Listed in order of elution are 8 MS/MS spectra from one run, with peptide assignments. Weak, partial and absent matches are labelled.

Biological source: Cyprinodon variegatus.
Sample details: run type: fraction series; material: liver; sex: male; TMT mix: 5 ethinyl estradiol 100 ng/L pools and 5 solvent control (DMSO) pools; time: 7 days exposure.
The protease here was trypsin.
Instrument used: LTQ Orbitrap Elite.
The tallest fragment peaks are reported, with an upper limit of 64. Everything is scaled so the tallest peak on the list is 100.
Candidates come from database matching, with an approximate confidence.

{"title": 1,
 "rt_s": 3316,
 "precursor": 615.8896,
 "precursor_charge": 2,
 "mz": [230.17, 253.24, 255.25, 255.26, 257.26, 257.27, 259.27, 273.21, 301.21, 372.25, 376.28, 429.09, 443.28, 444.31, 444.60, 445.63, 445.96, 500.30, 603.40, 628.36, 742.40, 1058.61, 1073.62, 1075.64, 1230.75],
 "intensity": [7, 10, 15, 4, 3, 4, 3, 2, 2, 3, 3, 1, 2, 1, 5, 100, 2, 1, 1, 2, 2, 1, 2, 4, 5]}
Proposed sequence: [TMT6plex]-AAAGQNIK[TMT6plex] (good)
Chemical formula: C48[13C]8H97N13[15N]2O15
Calculated monoisotopic mass: 1229.7498 Da
Error: +12.1 ppm
Backbone bonds with an ion: 7 of 7
Neutral mass: 1229.765 Da
Ions assigned: 230.17 is intact tag | 1230.75 is prec+ | 372.25 is b2+ | 376.28 is y1+ | 742.40 is b6+ | 628.36 is b5+ | 301.21 is b1+ | 443.28 is b3+ | 273.21 is a1+ | 500.30 is b4+ | 603.40 is y3+

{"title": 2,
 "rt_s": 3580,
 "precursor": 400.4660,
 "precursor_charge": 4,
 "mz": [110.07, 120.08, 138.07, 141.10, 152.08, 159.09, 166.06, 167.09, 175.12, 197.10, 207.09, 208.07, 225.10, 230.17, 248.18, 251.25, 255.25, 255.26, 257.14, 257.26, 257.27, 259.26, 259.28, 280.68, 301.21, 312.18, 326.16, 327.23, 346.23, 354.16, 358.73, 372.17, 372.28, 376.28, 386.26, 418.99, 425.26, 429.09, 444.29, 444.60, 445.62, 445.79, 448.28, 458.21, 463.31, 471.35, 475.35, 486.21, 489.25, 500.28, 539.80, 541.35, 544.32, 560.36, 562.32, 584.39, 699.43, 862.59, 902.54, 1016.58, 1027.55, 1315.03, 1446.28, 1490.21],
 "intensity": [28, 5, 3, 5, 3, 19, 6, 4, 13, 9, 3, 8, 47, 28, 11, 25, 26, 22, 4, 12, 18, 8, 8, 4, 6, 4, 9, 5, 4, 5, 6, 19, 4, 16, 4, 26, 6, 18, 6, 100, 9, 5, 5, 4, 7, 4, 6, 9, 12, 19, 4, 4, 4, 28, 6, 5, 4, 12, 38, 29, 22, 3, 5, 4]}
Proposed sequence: SHFNPNWRPSK[TMT6plex] (firm)
Chemical formula: C70[13C]4H108N21[15N]O18
Calculated monoisotopic mass: 1597.8316 Da
Error: +2.0 ppm
Backbone bonds with an ion: 9 of 10
Protein match: Homogentisate 1,2-dioxygenase (A0A3Q2CKA6)
Location: 432-442
Protein's organism: Cyprinodon variegatus
Neutral mass: 1597.835 Da
Ions assigned: 225.10 is b2+ | 902.54 is y5+ | 1016.58 is y6+ | 560.36 is y3+ | 110.07 is imm H | 230.17 is intact tag | 372.17 is b3+ | 159.09 is imm W | 500.28 is y6-NH3++ | 376.28 is y1+ | 197.10 is a2+ | 486.21 is b4+ | 463.31 is y2+ | 358.73 is y4++ | 120.08 is imm F | 354.16 is b3-H2O+ | 699.43 is y4-NH3+ | 280.68 is y3++ | 458.21 is a4+ | 207.09 is b2-H2O+

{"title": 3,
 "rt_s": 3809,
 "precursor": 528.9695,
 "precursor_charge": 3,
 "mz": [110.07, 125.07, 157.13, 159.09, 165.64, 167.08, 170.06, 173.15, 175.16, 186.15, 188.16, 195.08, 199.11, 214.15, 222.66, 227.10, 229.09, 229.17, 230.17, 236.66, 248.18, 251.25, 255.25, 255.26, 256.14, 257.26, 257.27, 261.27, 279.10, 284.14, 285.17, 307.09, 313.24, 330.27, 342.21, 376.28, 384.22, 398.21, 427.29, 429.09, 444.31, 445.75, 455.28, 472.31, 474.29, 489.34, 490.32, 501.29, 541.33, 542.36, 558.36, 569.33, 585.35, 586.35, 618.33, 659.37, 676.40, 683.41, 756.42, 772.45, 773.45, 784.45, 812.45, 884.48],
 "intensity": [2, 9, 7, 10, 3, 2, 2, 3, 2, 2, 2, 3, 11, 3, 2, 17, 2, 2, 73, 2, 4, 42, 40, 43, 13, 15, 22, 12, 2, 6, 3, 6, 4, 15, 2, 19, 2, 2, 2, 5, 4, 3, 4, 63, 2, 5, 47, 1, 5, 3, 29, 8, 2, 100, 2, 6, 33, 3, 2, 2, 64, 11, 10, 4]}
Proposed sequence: K[TMT6plex]NNPEPWNK[TMT6plex] (good)
Chemical formula: C66[13C]8H115N17[15N]2O19
Calculated monoisotopic mass: 1583.8826 Da
Error: +2.6 ppm
Backbone bonds with an ion: 7 of 8
Neutral mass: 1583.887 Da
Ions assigned: 586.35 is b3+ | 230.17 is intact tag | 773.45 is y4+ | 472.31 is b2+ | 490.32 is y2+ | 676.40 is y3+ | 558.36 is a3+ | 376.28 is y1+ | 227.10 is int. PE | 330.27 is a1+ | 256.14 is int. PW-CO | 199.11 is int. PE-CO | 784.45 is a5+ | 812.45 is b5+ | 159.09 is imm W | 569.33 is b3-NH3+ | 659.37 is y3-NH3+ | 284.14 is int. PW | 884.48 is y5-H2O+ | 455.28 is b2-NH3+ | 444.31 is a2+ | 285.17 is b3-NH3++ | 683.41 is b4+ | 342.21 is b4++ | 756.42 is y4-NH3+ | 398.21 is b5-NH3++ | 236.66 is b2++ | 229.09 is int. NN

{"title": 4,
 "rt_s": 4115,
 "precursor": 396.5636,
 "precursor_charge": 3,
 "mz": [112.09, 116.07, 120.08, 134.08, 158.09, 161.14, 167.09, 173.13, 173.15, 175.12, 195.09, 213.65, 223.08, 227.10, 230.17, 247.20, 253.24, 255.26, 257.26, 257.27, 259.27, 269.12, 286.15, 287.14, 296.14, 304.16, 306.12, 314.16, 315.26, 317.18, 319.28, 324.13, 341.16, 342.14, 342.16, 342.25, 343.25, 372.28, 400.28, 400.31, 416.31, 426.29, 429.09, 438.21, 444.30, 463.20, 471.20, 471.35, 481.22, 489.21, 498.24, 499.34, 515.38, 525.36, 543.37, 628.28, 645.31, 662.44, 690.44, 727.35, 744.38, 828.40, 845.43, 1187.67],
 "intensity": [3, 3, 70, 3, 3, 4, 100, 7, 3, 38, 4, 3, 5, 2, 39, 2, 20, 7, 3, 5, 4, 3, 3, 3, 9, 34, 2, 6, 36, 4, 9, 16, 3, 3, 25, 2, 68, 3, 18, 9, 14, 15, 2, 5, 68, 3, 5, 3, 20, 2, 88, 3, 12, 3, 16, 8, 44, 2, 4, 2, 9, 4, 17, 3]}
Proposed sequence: [TMT6plex]-ITVFH[Carbamidomethyl]ER (fair)
Neutral mass: 1186.669 Da
Ions assigned: 498.24 is y3+ | 120.08 is imm F | 444.30 is b2+ | 343.25 is b1+ | 645.31 is y4+ | 230.17 is intact tag | 175.12 is y1+ | 315.26 is a1+ | 304.16 is y2+ | 342.16 is int. FH[Carbamidomethyl] | 481.22 is y3-NH3+ | 845.43 is y6+ | 543.37 is b3+ | 324.13 is int. H[Carbamidomethyl]E | 426.29 is b2-H2O+ | 416.31 is a2+ | 515.38 is a3+ | 296.14 is int. H[Carbamidomethyl]E-CO | 744.38 is y5+ | 628.28 is y4-NH3+ | 314.16 is int. FH[Carbamidomethyl]-CO | 471.20 is int. FH[Carbamidomethyl]E | 690.44 is b4+ | 828.40 is y6-NH3+ | 525.36 is b3-H2O+ | 158.09 is y1-NH3+ | 1187.67 is prec+ | 287.14 is y2-NH3+ | 286.15 is y2-H2O+ | 112.09 is imm R-NH3 | 306.12 is int. H[Carbamidomethyl]E-H2O | 662.44 is a4+ | 727.35 is y5-NH3+

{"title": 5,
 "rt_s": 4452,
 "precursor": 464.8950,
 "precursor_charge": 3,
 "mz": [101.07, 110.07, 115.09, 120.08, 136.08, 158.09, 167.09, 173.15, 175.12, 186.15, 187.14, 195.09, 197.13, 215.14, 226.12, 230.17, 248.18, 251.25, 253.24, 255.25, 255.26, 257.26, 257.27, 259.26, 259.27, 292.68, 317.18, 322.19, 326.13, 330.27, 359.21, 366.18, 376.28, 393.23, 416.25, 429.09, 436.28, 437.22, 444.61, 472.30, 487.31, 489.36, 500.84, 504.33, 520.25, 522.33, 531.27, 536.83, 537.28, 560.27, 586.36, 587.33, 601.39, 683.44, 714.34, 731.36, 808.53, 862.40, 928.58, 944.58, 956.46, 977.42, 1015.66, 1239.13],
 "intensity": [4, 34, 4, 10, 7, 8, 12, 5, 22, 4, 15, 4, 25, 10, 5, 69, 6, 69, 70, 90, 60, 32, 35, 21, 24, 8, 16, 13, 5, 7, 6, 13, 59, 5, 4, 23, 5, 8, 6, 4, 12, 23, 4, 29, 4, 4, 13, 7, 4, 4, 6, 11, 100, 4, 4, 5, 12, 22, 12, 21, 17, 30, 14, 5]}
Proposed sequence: [TMT6plex]-WDMH[Carbamidomethyl]QYAR (tentative)
Neutral mass: 1391.663 Da
Ions assigned: 230.17 is intact tag | 110.07 is imm H | 977.42 is y7+ | 175.12 is y1+ | 862.40 is y6+ | 531.27 is b2+ | 366.18 is y5++ | 158.09 is y1-NH3+ | 136.08 is imm Y | 731.36 is y5+ | 101.07 is imm Q | 537.28 is y4+ | 520.25 is y4-NH3+ | 714.34 is y5-NH3+ | 416.25 is b1+

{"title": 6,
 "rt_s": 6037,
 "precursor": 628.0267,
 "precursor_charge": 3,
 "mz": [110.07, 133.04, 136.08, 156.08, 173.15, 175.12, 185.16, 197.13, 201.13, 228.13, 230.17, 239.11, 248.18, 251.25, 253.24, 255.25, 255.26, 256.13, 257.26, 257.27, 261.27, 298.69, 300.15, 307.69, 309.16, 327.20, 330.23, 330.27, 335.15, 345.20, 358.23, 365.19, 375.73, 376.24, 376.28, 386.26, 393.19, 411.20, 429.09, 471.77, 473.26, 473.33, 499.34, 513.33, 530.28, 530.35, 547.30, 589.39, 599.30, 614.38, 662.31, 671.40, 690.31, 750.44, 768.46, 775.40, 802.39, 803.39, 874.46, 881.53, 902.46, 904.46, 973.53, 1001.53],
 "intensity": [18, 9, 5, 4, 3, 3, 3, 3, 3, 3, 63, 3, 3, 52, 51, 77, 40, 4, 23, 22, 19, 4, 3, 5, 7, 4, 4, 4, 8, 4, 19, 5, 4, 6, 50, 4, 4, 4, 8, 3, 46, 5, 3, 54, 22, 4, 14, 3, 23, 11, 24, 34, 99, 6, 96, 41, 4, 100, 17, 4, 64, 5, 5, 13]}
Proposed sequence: [TMT6plex]-QN[Deamidated]GC[Carbamidomethyl]LVVLPGTHK[TMT6plex] (firm)
Chemical formula: C77[13C]8H142N20[15N]2O23S
Calculated monoisotopic mass: 1881.0548 Da
Error: +1.8 ppm
Backbone bonds with an ion: 12 of 12
Protein match: Phytanoyl-CoA dioxygenase, peroxisomal (A0A3Q2DMJ9)
Location: 198-210
Protein's organism: Cyprinodon variegatus
Neutral mass: 1881.058 Da
Ions assigned: 803.39 is b5+ | 690.31 is b4+ | 768.46 is y5+ | 902.46 is b6+ | 230.17 is intact tag | 513.33 is y2+ | 376.28 is y1+ | 473.26 is b2+ | 775.40 is a5+ | 671.40 is y4+ | 662.31 is a4+ | 530.28 is b3+ | 358.23 is b1+ | 110.07 is imm H | 874.46 is a6+ | 1001.53 is b7+ | 614.38 is y3+ | 133.04 is imm C(cam) | 750.44 is y5-H2O+ | 973.53 is a7+ | 307.69 is y3++ | 375.73 is y5-H2O++ | 881.53 is y6+ | 330.23 is a1+ | 393.19 is int. PGTH | 256.13 is int. PGT | 327.20 is y4-H2O++ | 298.69 is y3-H2O++ | 239.11 is int. TH

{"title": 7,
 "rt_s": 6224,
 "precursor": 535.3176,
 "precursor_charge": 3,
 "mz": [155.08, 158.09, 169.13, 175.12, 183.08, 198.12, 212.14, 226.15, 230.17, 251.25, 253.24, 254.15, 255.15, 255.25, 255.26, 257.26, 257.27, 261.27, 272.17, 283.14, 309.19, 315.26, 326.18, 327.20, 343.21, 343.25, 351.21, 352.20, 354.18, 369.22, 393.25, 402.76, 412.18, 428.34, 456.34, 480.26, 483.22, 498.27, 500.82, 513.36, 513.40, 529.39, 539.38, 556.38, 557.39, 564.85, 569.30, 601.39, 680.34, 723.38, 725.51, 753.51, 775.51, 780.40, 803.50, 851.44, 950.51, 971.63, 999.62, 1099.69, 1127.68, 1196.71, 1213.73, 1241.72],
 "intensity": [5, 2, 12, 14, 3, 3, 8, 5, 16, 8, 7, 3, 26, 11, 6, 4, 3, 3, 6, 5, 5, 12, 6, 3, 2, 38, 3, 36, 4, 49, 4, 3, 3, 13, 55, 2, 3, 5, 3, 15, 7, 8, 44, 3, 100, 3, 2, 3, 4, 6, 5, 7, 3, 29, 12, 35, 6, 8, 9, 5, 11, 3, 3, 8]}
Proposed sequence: [TMT6plex]-LITPVAGAT[Dehydrated]AEPPR (good)
Chemical formula: C70[13C]4H123N18[15N]O20
Calculated monoisotopic mass: 1602.9296 Da
Error: +0.8 ppm
Backbone bonds with an ion: 12 of 13
Protein match: L-lactate dehydrogenase (A0A3Q2GQM8)
Location: 8-21
Protein's organism: Cyprinodon variegatus
Neutral mass: 1602.931 Da
Ions assigned: 557.39 is b3+ | 456.34 is b2+ | 369.22 is y3+ | 539.38 is b3-H2O+ | 343.25 is b1+ | 352.20 is y3-NH3+ | 851.44 is y9+ | 780.40 is y8+ | 255.15 is y2-NH3+ | 230.17 is intact tag | 175.12 is y1+ | 428.34 is a2+ | 315.26 is a1+ | 529.39 is a3+ | 753.51 is b5+ | 950.51 is y10+ | 723.38 is y7+ | 272.17 is y2+ | 498.27 is y4+ | 725.51 is a5+ | 283.14 is int. AGAT[Dehydrated] | 155.08 is int. AT[Dehydrated] | 351.21 is y3-H2O+ | 569.30 is y5+ | 158.09 is y1-NH3+ | 480.26 is y4-H2O+

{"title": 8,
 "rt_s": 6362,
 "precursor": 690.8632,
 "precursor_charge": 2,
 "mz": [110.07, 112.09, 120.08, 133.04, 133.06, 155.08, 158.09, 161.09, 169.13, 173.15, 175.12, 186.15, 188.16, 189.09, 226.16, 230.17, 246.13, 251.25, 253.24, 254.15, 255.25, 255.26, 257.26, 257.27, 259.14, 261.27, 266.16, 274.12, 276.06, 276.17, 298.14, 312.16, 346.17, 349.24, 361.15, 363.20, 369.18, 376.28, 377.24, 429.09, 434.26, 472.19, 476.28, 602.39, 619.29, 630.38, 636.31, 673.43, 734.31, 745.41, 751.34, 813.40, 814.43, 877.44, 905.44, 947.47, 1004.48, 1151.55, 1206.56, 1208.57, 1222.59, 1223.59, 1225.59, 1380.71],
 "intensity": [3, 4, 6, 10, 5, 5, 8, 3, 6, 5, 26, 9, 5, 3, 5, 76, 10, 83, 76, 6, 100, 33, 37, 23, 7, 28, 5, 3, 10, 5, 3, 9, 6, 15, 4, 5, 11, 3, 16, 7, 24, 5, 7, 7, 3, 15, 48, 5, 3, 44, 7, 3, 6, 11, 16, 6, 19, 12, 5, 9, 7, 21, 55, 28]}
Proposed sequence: [TMT6plex]-FGPVDC[Carbamidomethyl]LSTR (firm)
Chemical formula: C57[13C]4H98N15[15N]O18S
Calculated monoisotopic mass: 1379.7070 Da
Error: +3.5 ppm
Backbone bonds with an ion: 8 of 9
Protein match: Pyruvate carboxylase (A0A3Q2FYH2)
Location: 1028-1037
Protein's organism: Cyprinodon variegatus
Neutral mass: 1379.712 Da
Termini: one end was not made by the enzyme
Ions assigned: 230.17 is intact tag | 636.31 is y5+ | 745.41 is b5+ | 1380.71 is prec+ | 175.12 is y1+ | 434.26 is b2+ | 1004.48 is y9+ | 377.24 is b1+ | 905.44 is b6+ | 349.24 is a1+ | 630.38 is b4+ | 877.44 is a6+ | 369.18 is int. GPVD | 133.04 is imm C(cam) | 312.16 is int. PVD | 158.09 is y1-NH3+ | 602.39 is a4+ | 259.14 is y2-NH3+ | 751.34 is y6+ | 476.28 is y4+ | 120.08 is imm F | 346.17 is y3-NH3+ | 947.47 is y8+ | 254.15 is int. GPV | 472.19 is int. PVDC[Carbamidomethyl] | 276.17 is y2+ | 363.20 is y3+ | 112.09 is imm R-NH3 | 361.15 is int. C[Carbamidomethyl]LS | 734.31 is y6-NH3+ | 619.29 is y5-NH3+